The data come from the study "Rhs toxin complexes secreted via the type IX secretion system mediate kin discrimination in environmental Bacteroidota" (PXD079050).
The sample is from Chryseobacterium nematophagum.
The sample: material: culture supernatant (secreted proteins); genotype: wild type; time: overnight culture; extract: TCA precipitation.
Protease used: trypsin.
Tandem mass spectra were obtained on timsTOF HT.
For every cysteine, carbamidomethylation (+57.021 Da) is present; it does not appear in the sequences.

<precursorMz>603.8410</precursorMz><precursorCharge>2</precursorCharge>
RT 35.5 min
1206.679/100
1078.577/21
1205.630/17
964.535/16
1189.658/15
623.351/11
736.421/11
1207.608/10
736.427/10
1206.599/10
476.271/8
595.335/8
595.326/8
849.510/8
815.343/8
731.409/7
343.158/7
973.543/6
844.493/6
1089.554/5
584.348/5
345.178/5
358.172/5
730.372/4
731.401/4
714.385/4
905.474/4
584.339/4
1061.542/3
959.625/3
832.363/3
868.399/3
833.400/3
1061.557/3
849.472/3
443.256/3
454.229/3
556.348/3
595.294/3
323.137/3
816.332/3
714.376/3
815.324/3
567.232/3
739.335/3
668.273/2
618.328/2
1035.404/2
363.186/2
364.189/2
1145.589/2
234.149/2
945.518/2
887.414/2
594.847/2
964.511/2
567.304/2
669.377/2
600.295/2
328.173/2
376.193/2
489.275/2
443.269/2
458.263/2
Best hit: KNDIIFLESK
Conf.: almost certain, 99%
PTMs: none
Formula: C55H91N13O17
Precursor mass error: +1.5 ppm
Share of listed intensity explained: 53%
Cleavages seen: 8 of 9
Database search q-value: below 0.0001
Neutral mass: 1205.667 Da
Assigned peaks: 234.149 y2, 345.178 y3-H2O, 358.172 b3, 363.186 y3, 454.229 b4-NH3, 458.263 y4-H2O, 476.271 y4, 556.348 a5, 584.339 b5, 595.326 parent-NH3 2+, 714.385 b6-NH3, 731.409 b6, 736.427 y6, 844.493 b7, 849.510 y7, 964.535 y8, 973.543 b8, 1061.557 y9-NH3, 1078.577 y9, 1206.679 parent